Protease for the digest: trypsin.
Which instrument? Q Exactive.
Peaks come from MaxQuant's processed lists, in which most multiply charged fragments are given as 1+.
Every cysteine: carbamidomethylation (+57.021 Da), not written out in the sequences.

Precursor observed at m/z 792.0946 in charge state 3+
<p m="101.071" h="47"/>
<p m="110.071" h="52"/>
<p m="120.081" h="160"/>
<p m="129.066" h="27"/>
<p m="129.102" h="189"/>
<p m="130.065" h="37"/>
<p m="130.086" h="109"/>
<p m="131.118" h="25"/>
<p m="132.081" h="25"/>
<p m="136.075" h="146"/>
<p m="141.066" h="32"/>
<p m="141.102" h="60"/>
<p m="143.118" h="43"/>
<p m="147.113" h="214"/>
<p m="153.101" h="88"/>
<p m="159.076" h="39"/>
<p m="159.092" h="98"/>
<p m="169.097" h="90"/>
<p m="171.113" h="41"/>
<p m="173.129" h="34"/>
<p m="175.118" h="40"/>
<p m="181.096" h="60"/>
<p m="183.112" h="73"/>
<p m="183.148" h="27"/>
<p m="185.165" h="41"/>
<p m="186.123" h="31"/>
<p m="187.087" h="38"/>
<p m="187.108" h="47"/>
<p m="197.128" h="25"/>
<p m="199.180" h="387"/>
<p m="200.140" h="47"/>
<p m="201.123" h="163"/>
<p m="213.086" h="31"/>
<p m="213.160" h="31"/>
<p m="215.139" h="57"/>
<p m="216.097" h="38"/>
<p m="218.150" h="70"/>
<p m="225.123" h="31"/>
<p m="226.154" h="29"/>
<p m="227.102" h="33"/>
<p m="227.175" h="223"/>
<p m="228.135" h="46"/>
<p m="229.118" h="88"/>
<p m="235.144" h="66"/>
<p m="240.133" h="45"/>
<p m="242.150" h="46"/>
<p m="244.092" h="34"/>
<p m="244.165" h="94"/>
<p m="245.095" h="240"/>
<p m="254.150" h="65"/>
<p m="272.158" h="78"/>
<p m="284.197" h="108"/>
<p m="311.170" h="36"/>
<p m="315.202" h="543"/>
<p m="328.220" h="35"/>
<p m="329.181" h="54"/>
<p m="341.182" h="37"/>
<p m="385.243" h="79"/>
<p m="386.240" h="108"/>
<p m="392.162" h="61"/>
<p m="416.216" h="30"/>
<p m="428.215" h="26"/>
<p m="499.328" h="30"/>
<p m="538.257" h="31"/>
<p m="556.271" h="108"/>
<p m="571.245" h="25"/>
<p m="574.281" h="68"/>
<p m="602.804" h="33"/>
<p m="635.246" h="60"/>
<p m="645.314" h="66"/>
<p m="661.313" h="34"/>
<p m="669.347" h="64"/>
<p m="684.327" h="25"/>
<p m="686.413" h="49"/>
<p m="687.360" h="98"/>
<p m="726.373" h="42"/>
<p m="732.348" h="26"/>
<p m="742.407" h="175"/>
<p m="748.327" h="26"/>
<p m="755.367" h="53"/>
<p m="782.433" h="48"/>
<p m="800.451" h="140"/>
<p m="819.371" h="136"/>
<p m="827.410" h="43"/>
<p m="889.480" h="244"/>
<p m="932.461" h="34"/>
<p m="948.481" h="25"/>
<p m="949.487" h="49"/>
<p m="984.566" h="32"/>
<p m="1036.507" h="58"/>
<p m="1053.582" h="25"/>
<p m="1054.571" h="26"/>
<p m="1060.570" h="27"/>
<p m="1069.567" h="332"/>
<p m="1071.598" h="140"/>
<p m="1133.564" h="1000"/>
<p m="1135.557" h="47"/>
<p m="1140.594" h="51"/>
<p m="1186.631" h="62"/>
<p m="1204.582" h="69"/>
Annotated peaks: 101.071 [internal GA-CO]; 120.081 [immonium F]; 129.066 [internal GA]; 129.102 [y1-H2O]; 130.086 [y1-NH3]; 141.066 [internal TG-H2O]; 141.102 [internal AP-CO]; 143.118 [internal GL-CO]; 147.113 [y1]; 159.076 [internal TG]; 169.097 [internal AP]; 171.113 [internal GL]; 187.108 [internal SV]; 197.128 [internal IT-H2O]; 199.180 [a2]; 200.140 [y2-H2O]; 201.123 [y2-NH3]; 215.139 [internal IT]; 216.097 [internal SGA]; 218.150 [y2]; 227.175 [b2]; 242.150 [internal GAL]; 244.092 [internal GGE]; 254.150 [internal ITG-H2O]; 272.158 [internal ITG]; 315.202 [y3]; 328.220 [b3]; 329.181 [internal SGAL]; 385.243 [b4]; 602.804 [y12^2]; 782.433 [b9-H2O]; 800.451 [b9]; 984.566 [b11]; 1036.507 [y10]; 1071.598 [b12]; 1133.564 [y11]
Leading candidate: IITGLSSGALASVAPMFGGELSPAK (almost certain, 99%)
Calculated monoisotopic mass: 2373.2614 Da; Share of listed intensity explained: 52%; Bonds covered: 12 of 24; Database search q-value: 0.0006; Precursor neutral mass: 2373.262 Da; Residues whose order the peaks leave open: L5-A9, L10-A11, M16-S22